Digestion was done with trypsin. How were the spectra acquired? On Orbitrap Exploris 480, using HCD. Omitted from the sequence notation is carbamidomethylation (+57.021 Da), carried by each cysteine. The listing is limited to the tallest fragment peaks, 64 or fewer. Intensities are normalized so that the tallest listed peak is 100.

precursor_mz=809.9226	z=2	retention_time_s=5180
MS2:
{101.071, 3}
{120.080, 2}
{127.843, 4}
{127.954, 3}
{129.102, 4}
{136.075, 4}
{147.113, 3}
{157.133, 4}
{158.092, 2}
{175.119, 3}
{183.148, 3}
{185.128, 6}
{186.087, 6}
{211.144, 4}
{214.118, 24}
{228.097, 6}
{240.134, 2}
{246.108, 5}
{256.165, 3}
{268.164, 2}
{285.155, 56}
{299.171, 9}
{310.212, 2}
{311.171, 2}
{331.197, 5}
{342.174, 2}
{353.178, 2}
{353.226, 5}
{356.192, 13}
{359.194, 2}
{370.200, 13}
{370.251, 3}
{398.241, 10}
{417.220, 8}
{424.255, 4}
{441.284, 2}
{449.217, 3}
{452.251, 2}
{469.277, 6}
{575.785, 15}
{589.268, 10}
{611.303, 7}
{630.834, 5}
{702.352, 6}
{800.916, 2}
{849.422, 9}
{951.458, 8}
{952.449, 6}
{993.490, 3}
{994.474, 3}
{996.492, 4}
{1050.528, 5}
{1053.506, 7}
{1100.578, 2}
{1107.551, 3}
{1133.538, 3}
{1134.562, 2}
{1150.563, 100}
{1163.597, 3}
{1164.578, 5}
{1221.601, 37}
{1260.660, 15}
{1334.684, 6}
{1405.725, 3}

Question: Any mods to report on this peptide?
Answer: No, none.

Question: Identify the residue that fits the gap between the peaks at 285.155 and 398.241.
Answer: A difference of 113.086 is observed; it matches leucine or isoleucine (L/I), residue mass 113.084.

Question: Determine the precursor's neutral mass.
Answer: M = (m/z − 1.00728) × 2 = 1617.831 Da.

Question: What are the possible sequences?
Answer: VNAIAPGFFIGDQNR (very high)

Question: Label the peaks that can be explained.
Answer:
y1: 175.119
y3: 417.220
y5: 589.268
y6: 702.352
y7: 849.422
y8: 996.492
y9: 1053.506
y10: 1150.563
y10 2+: 575.785
y11: 1221.601
y11 2+: 611.303
y12: 1334.684
y13: 1405.725
b2: 214.118
b3: 285.155
b4: 398.241
b5: 469.277
y1-NH3: 158.092
y10-NH3: 1133.538
b5-NH3: 452.251
a5: 441.284
parent-H2O 2+: 800.916
AI-CO internal: 157.133
AI internal: 185.128
NA internal: 186.087
AIA internal: 256.165
NAI internal: 299.171
PGFF internal: 449.217
imm. Q: 101.071
imm. F: 120.080

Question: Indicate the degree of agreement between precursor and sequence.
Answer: The computed m/z is 809.9204; the error is therefore +2.7 ppm.

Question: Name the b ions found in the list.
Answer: b2, b3, b4 and b5.

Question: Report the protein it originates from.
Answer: Oxidoreductase (BT_0130, Q8ABI0, Bacteroides thetaiotaomicron), residues 193 to 207; it is shared, with other genes numbering 7.